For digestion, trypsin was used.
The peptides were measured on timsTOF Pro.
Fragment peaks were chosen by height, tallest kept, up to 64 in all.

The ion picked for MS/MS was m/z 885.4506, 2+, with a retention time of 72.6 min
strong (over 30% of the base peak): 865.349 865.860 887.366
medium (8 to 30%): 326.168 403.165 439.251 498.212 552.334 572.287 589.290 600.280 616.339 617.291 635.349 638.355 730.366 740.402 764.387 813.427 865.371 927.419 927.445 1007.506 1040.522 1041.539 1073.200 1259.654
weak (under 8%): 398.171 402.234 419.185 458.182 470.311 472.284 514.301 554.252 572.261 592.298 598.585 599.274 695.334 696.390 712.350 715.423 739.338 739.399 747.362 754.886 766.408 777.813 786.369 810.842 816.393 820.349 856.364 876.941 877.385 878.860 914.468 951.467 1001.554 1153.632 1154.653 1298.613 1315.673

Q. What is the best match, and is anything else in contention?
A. GSFPDIIIYEYPSLR (confidence 0.99)

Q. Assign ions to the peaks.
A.
472.284: y4
635.349: y5
764.387: y6
927.445: y7
1040.522: y8
1153.632: y9
813.427: y13++
617.291: b6
730.366: b7
1298.613: b11
747.362: y6-NH3
599.274: b6-H2O
712.350: b7-H2O
589.290: a6
876.941: precursor-NH3++
326.168: internal PDI
439.251: internal PDII
552.334: internal PDIII

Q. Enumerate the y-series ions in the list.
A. y4, y5, y6, y7, y8, y9 and y13.